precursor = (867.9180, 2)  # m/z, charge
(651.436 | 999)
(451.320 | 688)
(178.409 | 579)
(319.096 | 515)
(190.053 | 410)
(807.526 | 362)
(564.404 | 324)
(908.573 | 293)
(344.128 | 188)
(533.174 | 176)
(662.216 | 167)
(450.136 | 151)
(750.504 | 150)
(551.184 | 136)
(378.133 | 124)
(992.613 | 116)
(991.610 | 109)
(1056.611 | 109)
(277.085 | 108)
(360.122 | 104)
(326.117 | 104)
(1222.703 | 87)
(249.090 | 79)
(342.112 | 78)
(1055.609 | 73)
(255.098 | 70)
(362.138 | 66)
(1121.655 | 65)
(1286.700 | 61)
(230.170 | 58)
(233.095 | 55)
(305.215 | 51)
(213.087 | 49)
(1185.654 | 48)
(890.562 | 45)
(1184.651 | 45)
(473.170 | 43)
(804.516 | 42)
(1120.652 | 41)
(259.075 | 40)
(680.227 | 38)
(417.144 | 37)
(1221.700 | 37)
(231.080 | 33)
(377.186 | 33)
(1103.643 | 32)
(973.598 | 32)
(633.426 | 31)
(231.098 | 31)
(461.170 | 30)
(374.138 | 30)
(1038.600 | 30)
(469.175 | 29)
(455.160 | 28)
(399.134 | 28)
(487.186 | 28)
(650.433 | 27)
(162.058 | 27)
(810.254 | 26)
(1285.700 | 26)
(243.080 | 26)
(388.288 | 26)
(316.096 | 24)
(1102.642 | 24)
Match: [+42.0106]-M[+15.9949]EMTEM[+15.9949]TGVSLK[+304.2071]
How sure: 99%
Chemical formula: C65[13C]7H124N14[15N]2O26S3; Theoretical neutral mass: 1733.8210 Da; Error: +0.2 ppm; Explained intensity: 78%; Bond coverage: 11 of 11; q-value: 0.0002; Source protein: Pseudouridylate synthase 7 homolog (PUS7, Q96PZ0); Position in protein: 1-12; Species: Homo sapiens; Observed mass: 1733.821 Da
Peak labels: 162.058 is a1, 190.053 is b1, 213.087 is int(TE-H2O), 231.080 is int(M[+15.9949]T-H2O), 231.098 is int(TE), 233.095 is int(MT), 249.090 is int(M[+15.9949]T), 255.098 is b2-CH4SO, 259.075 is int(EM[+15.9949]-H2O), 277.085 is int(EM[+15.9949]), 305.215 is intact tag, 319.096 is b2, 344.128 is int(EMT-H2O), 360.122 is int(TEM[+15.9949]-H2O), 362.138 is int(EMT), 378.133 is int(TEM[+15.9949]), 450.136 is b3, 451.320 is y1, 487.186 is b4-CH4SO, 533.174 is b4-H2O, 551.184 is b4, 564.404 is y2, 633.426 is y3-H2O, 651.436 is y3, 662.216 is b5-H2O, 680.227 is b5, 750.504 is y4, 807.526 is y5, 890.562 is y6-H2O, 908.573 is y6, 991.610 is y7-CH4SO, 992.613 is y7-CH4SO M+1, 1055.609 is y7, 1120.652 is y8-CH4SO, 1184.651 is y8, 1185.654 is y8 M+1, 1221.700 is y9-CH4SO, 1285.700 is y9

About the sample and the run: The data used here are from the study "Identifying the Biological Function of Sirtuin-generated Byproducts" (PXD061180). Species sampled: Homo sapiens. Sample details: strain: HCT116; material: cell lysate; extract: soluble fraction after 48-58 °C heat gradient; multiplexed treatments: water control, O-acetyl-ADP-ribose, ADP-ribose, nicotinamide, NAD, AMP (1 mM each). The protein sample was treated with trypsin for digestion. MS/MS on Orbitrap Fusion Lumos, fragmentation by HCD.